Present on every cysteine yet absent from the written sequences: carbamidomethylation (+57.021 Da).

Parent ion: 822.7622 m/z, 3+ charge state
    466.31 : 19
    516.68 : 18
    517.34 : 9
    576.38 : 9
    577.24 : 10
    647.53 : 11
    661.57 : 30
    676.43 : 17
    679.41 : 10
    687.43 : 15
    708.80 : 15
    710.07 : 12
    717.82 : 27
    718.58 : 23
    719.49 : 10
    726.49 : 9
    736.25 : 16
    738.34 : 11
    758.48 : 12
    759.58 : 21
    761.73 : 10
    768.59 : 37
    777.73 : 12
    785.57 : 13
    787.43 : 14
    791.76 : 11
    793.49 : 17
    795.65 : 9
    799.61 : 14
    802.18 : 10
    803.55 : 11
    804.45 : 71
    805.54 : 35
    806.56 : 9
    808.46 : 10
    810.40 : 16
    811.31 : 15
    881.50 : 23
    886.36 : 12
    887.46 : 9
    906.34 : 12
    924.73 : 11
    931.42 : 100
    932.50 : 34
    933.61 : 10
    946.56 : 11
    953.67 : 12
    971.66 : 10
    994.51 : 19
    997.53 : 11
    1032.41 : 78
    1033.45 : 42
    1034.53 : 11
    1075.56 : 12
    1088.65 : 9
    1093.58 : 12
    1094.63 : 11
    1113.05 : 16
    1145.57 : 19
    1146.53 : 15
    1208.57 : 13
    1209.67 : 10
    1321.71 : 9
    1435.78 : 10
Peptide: ELPDELLALVDIITPNE[Methyl]TEAEK
How sure: unlikely, 25%
Could also be: ELPDELLALVDIITPNETEAE[Methyl]K - unlikely, 5%
The peaks do not settle the modification site.
Ion assignments, assuming the first: {"931.42": "y8", "1032.41": "y9", "1033.45": "y9 isotope", "768.59": "b14(2+)", "932.50": "y8 isotope", "661.57": "b12(2+)", "717.82": "b13(2+)", "881.50": "b8", "759.58": "b14-H2O(2+)", "994.51": "b9", "1145.57": "y10", "466.31": "y8(2+)", "516.68": "y9(2+)", "793.49": "y14(2+)", "1113.05": "y20(2+)", "810.40": "b7", "1146.53": "y10 isotope", "687.43": "y12(2+)", "1208.57": "b11", "1075.56": "b10-H2O", "1093.58": "b10", "577.24": "y5", "1209.67": "b11 isotope", "1321.71": "b12"}

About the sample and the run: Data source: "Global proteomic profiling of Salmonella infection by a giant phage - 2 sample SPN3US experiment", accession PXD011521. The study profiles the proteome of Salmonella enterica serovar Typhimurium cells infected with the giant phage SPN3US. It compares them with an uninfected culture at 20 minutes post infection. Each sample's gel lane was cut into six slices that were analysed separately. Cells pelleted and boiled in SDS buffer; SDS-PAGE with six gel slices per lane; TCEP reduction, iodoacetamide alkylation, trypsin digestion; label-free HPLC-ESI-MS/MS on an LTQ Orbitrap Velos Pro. Protein digestion was performed with trypsin. Instrument: LTQ Orbitrap Velos. Expect fragment mass errors of up to 0.5 m/z.